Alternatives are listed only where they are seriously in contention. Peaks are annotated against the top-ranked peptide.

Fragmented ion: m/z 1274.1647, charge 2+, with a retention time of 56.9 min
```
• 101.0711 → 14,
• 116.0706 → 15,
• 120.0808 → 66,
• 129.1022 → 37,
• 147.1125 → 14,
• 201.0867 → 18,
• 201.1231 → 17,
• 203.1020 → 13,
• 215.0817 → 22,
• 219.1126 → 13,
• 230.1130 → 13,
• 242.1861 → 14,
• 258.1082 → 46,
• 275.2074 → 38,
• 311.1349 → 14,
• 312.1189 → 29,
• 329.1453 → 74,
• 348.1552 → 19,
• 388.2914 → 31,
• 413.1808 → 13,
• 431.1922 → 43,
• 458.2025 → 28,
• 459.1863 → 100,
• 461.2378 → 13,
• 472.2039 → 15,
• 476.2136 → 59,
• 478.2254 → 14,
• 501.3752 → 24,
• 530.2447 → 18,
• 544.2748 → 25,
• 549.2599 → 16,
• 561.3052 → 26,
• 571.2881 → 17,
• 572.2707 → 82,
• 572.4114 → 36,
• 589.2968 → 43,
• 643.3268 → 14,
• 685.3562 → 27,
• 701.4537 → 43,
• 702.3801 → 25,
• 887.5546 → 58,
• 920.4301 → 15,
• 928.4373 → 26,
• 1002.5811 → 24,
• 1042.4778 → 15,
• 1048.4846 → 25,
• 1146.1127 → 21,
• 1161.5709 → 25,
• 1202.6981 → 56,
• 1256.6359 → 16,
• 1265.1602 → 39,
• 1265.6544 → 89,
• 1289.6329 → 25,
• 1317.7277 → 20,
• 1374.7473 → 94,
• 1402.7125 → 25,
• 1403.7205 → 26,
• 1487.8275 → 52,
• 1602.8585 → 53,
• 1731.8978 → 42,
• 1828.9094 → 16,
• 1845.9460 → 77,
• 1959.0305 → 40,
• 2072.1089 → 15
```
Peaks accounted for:
y1 +K	147.1125
y2 +K	275.2074
y3 +L	388.2914
y4 +L	501.3752
y5 +A	572.4114
y6 +E	701.4537
y8 +SV	887.5546
y9 +D	1002.5811
y11 +SL	1202.6981
y12 +D	1317.7277
y13 +G	1374.7473
y14 +L	1487.8275
y15 +D	1602.8585
y16 +E	1731.8978
y17 +N	1845.9460
y18 +L	1959.0305
y19 +L	2072.1089
b2 +QE	258.1082
b3 +A	329.1453
b4 +F	476.2136
b5 +L	589.2968
b6 +L	702.3801
y1-H2O	129.1022
y17-NH3	1828.9094
b3-H2O	311.1349
b3-NH3	312.1189
b4-H2O	458.2025
b4-NH3	459.1863
b5-H2O	571.2881
b5-NH3	572.2707
b6-NH3	685.3562
b8-NH3	928.4373
b9-H2O	1042.4778
a1	101.0711
a2	230.1130
a5	561.3052
parent-H2O++	1265.1602
parent-NH3++	1265.6544
int. EA	201.0867
int. SL	201.1231
int. AF	219.1126
int. LK	242.1861
int. EAF	348.1552
int. EAFL	461.2378
int. LNED	472.2039
imm(F)	120.0808
Rank 1: QEAFLLNEDLGDSLDSVEALLKK
Confidence in the match: high, 99%
Modified residues: none; Monoisotopic mass: 2546.3116 Da; Share of listed intensity explained: 82%; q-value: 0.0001; Measured neutral mass: 2546.315 Da

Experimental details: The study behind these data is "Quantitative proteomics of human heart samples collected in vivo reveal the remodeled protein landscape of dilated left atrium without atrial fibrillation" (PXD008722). The sample was sourced from Homo sapiens. Sample conditions: material: right atrium biopsy; clinical group: mitral valve regurgitation; fraction: 8. Proteolytic enzyme: trypsin. Fragment spectra were generated by HCD and measured on Q Exactive.